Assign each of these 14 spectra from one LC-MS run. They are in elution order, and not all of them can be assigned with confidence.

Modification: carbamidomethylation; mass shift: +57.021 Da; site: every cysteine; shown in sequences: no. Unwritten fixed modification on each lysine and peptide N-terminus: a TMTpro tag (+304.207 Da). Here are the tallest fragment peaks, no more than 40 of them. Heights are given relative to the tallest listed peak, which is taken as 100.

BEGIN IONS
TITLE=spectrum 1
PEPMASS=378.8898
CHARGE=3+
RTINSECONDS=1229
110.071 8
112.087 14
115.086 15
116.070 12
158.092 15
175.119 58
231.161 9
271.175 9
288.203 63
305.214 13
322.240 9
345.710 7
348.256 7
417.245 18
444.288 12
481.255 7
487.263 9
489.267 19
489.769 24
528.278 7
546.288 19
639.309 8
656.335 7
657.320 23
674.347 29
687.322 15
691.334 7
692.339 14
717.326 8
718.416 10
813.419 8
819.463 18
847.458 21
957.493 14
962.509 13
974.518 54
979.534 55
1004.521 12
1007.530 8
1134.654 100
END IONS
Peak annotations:
| m/z | ion |
|---|---|
| 175.119 | y1 |
| 417.245 | y3 |
| 546.288 | y4 |
| 674.347 | y6 |
| 231.161 | b1^2+ |
| 718.416 | b4 |
| 158.092 | y1-NH3 |
| 528.278 | y4-H2O |
| 656.335 | y6-H2O |
| 657.320 | y6-NH3 |
| 1134.654 | prec |
| 112.087 | Imm-R-NH3 |
| 305.214 | intact tag |
Leading candidate: RGAELER 50%; alternatively RGAEELR 25%
Observed mass: 1133.648 Da

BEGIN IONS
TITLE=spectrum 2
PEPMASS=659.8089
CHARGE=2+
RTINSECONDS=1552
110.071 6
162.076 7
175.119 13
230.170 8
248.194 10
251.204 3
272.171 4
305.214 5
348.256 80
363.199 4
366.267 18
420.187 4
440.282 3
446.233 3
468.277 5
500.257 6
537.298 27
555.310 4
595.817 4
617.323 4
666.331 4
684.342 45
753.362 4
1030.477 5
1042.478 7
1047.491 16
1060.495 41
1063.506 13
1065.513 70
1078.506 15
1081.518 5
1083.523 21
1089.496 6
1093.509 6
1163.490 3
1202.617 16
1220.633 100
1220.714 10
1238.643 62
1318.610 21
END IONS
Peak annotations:
| m/z | ion |
|---|---|
| 175.119 | y1 |
| 363.199 | y3 |
| 500.257 | y4 |
| 684.342 | y6 |
| 468.277 | b1 |
| 666.331 | y6-H2O |
| 753.362 | y7-H3PO4 |
| 537.298 | b2-H3PO4 |
| 440.282 | a1 |
| 1318.610 | prec |
| 110.071 | Imm-H |
| 305.214 | intact tag |
Leading candidate: YS(+79.97)PSHSTR 90%
Formula: C47[13C]7H85N14[15N]2O20P
Precursor error: -0.5 ppm
Observed mass: 1317.603 Da

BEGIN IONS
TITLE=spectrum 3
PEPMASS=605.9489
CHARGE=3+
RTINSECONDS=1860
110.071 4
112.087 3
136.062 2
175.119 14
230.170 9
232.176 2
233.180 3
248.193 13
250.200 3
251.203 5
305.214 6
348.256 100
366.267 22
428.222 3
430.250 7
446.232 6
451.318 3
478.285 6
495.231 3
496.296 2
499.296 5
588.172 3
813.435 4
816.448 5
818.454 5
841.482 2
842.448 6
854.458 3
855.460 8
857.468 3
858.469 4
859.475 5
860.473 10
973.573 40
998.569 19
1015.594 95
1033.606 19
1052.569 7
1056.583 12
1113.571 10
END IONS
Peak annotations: none made
Leading candidate: no peptide assigned
Observed mass: 1814.825 Da

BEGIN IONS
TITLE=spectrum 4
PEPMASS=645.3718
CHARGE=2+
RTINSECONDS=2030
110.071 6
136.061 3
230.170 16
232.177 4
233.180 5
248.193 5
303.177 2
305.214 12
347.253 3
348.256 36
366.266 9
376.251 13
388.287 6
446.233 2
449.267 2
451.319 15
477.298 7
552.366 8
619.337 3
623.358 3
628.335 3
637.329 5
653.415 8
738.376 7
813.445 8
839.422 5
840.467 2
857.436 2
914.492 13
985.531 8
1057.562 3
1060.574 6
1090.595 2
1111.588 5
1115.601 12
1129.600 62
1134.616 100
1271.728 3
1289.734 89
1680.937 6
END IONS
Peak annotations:
| m/z | ion |
|---|---|
| 451.319 | y1 |
| 813.445 | y5 |
| 914.492 | y6 |
| 376.251 | b1 |
| 477.298 | b2 |
| 839.422 | b6 |
| 348.256 | a1 |
| 1289.734 | prec |
| 305.214 | intact tag |
Leading candidate: ATSAM(+15.99)GK 40%
Observed mass: 1288.729 Da

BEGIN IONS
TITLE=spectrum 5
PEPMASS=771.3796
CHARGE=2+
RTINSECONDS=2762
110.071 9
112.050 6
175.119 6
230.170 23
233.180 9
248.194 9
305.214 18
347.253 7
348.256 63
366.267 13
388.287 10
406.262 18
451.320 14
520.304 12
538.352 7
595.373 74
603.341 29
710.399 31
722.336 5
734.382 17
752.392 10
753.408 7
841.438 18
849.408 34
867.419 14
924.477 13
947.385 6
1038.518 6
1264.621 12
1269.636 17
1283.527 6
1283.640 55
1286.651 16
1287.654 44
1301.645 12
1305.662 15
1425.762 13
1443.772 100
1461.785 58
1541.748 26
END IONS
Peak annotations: none made
Leading candidate: unassigned
Observed mass: 1540.745 Da

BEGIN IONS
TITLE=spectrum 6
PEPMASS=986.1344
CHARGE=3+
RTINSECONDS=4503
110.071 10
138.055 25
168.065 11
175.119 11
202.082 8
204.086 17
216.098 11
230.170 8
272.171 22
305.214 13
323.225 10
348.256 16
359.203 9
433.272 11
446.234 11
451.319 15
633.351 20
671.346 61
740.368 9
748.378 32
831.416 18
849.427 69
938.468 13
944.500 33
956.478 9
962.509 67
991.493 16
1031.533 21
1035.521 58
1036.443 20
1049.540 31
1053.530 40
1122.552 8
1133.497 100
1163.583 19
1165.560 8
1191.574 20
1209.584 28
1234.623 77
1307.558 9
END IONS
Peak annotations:
| m/z | ion |
|---|---|
| 175.119 | y1 |
| 272.171 | y2 |
| 359.203 | y3 |
| 446.234 | y4 |
| 671.346 | y6 |
| 1036.443 | y9 |
| 1133.497 | y10 |
| 1307.558 | y12 |
| 433.272 | b1 |
| 633.351 | b3 |
| 748.378 | b4 |
| 849.427 | b5 |
| 962.509 | b6 |
| 1049.540 | b7 |
| 1163.583 | b8 |
| 1234.623 | b9 |
| 740.368 | y7-H3PO4 |
| 938.468 | y9-H3PO4 |
| 1035.521 | y10-H3PO4 |
| 1122.552 | y11-H3PO4 |
| 1209.584 | y12-H3PO4 |
| 831.416 | b5-H2O |
| 944.500 | b6-H2O |
| 1031.533 | b7-H2O |
| 202.082 | internal SN |
| 216.098 | internal SQ |
| 305.214 | intact tag |
Leading candidate: QAEDTISNASSQLSSPPTS(+79.97)PQSSPR 98%
Formula: C112[13C]7H196N33[15N]2O50P
Precursor error: +1.0 ppm
Protein match: Rap guanine nucleotide exchange factor 2 (Rapgef2, F1M386)
Residues: 1101-1125
Observed mass: 2955.381 Da

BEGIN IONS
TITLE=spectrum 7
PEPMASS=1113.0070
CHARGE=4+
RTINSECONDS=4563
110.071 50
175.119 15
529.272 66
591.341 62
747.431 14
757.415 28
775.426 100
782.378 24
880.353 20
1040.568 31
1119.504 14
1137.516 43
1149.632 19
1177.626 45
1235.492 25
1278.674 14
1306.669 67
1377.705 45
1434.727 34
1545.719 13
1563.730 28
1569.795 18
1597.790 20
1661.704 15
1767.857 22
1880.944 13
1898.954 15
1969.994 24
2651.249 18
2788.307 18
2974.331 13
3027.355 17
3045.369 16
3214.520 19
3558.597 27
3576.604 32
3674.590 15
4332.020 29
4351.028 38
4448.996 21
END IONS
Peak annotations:
| m/z | ion |
|---|---|
| 175.119 | y1 |
| 529.272 | y4 |
| 880.353 | y7 |
| 1235.492 | y10 |
| 1661.704 | y14 |
| 3674.590 | y33 |
| 591.341 | b3 |
| 775.426 | b5 |
| 1040.568 | b8 |
| 1177.626 | b9 |
| 1306.669 | b10 |
| 1377.705 | b11 |
| 1434.727 | b12 |
| 1597.790 | b13 |
| 1898.954 | b16 |
| 1969.994 | b17 |
| 2651.249 | b23 |
| 2788.307 | b24 |
| 3214.520 | b28 |
| 782.378 | y7-H3PO4 |
| 1137.516 | y10-H3PO4 |
| 1563.730 | y14-H3PO4 |
| 2974.331 | y27-H3PO4 |
| 3045.369 | y28-H3PO4 |
| 3576.604 | y33-H3PO4 |
| 757.415 | b5-H2O |
| 1767.857 | b15-H2O |
| 1880.944 | b16-H2O |
| 747.431 | a5 |
| 1149.632 | a9 |
| 1278.674 | a10 |
| 1569.795 | a13 |
| 4448.996 | prec |
| 110.071 | Imm-H |
Leading candidate: ASQPSPPAHEAGYSTLAQSYTSDHPSELPEEPSS(+79.97)PQER 75%; alternatively ASQPSPPAHEAGYSTLAQSYTSDHPSELPEEPS(+79.97)SPQER 15%
Protein match: Microtubule-associated protein 2 (Map2, P15146)
Residues: 624-661
Observed mass: 4447.999 Da

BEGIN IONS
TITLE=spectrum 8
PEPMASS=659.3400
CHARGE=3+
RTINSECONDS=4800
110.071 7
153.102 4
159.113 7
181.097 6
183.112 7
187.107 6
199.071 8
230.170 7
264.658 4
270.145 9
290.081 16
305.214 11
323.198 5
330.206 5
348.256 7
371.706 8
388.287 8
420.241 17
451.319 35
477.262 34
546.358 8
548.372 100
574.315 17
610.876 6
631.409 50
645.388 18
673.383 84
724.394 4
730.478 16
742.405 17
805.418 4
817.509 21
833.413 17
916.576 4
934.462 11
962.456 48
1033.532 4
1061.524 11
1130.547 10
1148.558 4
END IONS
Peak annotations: none made
Leading candidate: unknown
Observed mass: 1974.998 Da

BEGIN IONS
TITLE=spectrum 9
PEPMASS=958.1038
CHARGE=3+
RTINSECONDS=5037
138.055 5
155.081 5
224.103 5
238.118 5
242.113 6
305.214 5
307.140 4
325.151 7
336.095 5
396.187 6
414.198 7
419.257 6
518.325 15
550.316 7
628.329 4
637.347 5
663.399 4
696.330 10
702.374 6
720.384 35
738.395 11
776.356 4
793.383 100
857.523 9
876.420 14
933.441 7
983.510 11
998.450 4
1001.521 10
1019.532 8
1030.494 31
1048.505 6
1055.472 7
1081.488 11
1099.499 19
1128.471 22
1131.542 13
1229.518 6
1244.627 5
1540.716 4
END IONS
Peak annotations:
| m/z | ion |
|---|---|
| 696.330 | y6 |
| 793.383 | y7 |
| 1128.471 | y10 |
| 1229.518 | y11 |
| 550.316 | b3 |
| 637.347 | b4 |
| 776.356 | y7-NH3 |
| 876.420 | y8-H3PO4 |
| 933.441 | y9-H3PO4 |
| 1030.494 | y10-H3PO4 |
| 1131.542 | y11-H3PO4 |
| 1244.627 | y12-H3PO4 |
| 720.384 | b5-H3PO4 |
| 998.450 | b7-H2O |
| 1019.532 | b8-H3PO4 |
| 1099.499 | b8-H2O |
| 155.081 | internal PG |
| 224.103 | internal PGS-H2O |
| 242.113 | internal PGS |
| 336.095 | internal PGT(+79.97) |
| 414.198 | internal PGSTA |
| 305.214 | intact tag |
Leading candidate: SGTST(+79.97)PTTPGSTAITPGT(+79.97)PPSYSSR 40%; alternatively SGTSTPT(+79.97)TPGSTAITPGT(+79.97)PPSYSSR 25%; alternatively SGTSTPTT(+79.97)PGSTAITPGT(+79.97)PPSYSSR 20%
Protein match: Microtubule-associated protein 2 (Map2, P15146)
Residues: 1594-1618
Observed mass: 2871.290 Da

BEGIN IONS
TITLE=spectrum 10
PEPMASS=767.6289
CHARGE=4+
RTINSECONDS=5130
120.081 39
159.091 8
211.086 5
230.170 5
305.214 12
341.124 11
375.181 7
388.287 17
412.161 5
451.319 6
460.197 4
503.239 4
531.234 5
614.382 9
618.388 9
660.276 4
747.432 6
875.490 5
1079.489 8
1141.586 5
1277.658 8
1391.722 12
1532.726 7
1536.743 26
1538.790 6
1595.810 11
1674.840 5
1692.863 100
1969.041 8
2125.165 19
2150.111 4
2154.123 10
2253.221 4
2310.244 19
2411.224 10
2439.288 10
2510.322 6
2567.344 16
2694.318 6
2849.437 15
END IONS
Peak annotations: none made
Leading candidate: unassigned
Observed mass: 3066.486 Da

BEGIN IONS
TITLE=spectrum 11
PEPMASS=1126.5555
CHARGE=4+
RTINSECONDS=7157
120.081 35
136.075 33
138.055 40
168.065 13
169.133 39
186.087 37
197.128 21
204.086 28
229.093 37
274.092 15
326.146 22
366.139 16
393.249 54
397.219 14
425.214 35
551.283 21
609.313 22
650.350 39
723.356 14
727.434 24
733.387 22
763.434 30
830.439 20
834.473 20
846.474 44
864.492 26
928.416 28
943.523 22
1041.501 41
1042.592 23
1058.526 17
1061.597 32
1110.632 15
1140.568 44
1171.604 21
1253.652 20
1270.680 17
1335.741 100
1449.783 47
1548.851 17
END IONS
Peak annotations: none made
Leading candidate: none found
Observed mass: 4502.193 Da

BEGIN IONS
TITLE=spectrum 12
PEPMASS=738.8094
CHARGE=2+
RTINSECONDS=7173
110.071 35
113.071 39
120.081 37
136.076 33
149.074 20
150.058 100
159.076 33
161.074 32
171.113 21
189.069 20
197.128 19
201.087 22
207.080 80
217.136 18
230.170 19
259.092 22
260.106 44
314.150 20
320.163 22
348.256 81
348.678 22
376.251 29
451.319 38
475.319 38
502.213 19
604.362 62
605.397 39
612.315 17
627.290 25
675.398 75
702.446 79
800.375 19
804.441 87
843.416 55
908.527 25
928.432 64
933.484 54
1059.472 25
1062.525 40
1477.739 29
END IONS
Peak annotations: none made
Leading candidate: unidentified
Observed mass: 1475.604 Da

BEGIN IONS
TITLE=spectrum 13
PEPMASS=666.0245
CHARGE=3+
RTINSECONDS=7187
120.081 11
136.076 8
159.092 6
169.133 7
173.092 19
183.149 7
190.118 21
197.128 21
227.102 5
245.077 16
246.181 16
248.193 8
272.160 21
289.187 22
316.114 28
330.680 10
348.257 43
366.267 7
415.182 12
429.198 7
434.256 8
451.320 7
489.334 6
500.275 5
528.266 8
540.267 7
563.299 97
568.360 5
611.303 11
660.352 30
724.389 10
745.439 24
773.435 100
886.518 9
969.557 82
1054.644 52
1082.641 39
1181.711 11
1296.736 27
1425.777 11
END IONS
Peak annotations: none made
Leading candidate: unknown
Observed mass: 1995.052 Da

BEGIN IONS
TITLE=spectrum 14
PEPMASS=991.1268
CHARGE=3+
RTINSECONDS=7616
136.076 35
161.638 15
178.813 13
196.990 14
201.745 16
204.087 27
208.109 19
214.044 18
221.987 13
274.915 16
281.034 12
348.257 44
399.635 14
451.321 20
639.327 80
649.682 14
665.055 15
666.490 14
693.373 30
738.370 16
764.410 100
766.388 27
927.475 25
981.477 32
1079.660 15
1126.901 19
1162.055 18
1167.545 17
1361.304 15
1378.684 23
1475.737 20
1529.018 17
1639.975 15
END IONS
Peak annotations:
| m/z | ion |
|---|---|
| 639.327 | y5 |
| 981.477 | y9 |
| 1167.545 | y11 |
| 693.373 | b4 |
| 764.410 | b5 |
| 927.475 | b6 |
| 136.076 | Imm-Y |
Leading candidate: ESTAAYQTSSS(+79.97)PPIDAAAAEPYGFR 50%; alternatively ESTAAYQTS(+79.97)SSPPIDAAAAEPYGFR 15%; alternatively ESTAAYQTSS(+79.97)SPPIDAAAAEPYGFR 15%; alternatively ESTAAYQT(+79.97)SSSPPIDAAAAEPYGFR 10%
Protein match: Microtubule-associated protein 1B (Map1b, P15205)
Residues: 1802-1826
Observed mass: 2970.359 Da

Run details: The sample was prepared from Rattus norvegicus. Recorded for this sample: material: hippocampus; time: aged (70 weeks old at start); extract: phosphopeptide enrichment; tmt mix: ethanol gavage and water gavage rats; fraction: 5. Digestion of the proteins employed trypsin. Measurements were performed with Q Exactive HF as the instrument.